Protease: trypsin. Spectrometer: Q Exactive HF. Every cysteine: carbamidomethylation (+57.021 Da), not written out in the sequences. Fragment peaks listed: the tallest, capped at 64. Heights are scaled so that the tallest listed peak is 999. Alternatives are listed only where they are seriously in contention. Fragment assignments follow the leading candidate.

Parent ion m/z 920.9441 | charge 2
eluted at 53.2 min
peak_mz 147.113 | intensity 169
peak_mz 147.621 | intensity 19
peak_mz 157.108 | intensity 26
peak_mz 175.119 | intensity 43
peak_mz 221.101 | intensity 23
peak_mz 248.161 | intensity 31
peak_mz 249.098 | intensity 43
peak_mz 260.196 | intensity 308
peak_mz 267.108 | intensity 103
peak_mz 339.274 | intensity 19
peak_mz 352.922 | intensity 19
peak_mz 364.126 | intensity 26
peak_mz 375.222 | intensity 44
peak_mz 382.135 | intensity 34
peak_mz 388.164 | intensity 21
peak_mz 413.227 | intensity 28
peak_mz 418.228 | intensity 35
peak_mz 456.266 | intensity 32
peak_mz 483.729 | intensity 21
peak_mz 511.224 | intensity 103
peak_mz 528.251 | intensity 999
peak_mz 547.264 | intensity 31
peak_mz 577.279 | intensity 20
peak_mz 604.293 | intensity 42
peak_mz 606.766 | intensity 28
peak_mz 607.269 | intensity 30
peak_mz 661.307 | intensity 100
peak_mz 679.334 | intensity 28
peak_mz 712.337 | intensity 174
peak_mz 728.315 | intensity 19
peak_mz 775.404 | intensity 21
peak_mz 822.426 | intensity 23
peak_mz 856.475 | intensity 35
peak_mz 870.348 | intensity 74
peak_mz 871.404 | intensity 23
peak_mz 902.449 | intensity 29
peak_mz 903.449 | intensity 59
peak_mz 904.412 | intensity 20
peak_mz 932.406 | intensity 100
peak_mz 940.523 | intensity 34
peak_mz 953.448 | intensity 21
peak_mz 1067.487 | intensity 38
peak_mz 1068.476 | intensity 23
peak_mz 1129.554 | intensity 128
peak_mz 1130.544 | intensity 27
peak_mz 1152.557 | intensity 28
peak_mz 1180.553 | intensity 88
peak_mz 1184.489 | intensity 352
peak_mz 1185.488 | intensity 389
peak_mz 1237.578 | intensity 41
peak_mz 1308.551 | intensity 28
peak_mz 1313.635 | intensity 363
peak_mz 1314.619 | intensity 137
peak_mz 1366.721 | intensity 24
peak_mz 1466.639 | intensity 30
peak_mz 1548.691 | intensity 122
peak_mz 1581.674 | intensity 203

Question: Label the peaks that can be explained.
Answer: 147.113 is y1 +K | 260.196 is y2 +L | 375.222 is y3 +D | 547.264 is y5 +GD | 604.293 is y6 +G | 661.307 is y7 +G | 1129.554 is y12 | 1313.635 is y14 +PS | 413.227 is b3 +RQQ | 528.251 is b4 +D | 712.337 is b6 +PS | 953.448 is b9 +PGS | 1067.487 is b10 +N | 1180.553 is b11 +L | 1237.578 is b12 +G | 1466.639 is b15 +GGD | 1581.674 is b16 +D | 871.404 is y9-17 | 511.224 is b4-17

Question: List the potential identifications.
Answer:
- RQQDPSPGSNLGGGDDLK (prob. 0.99)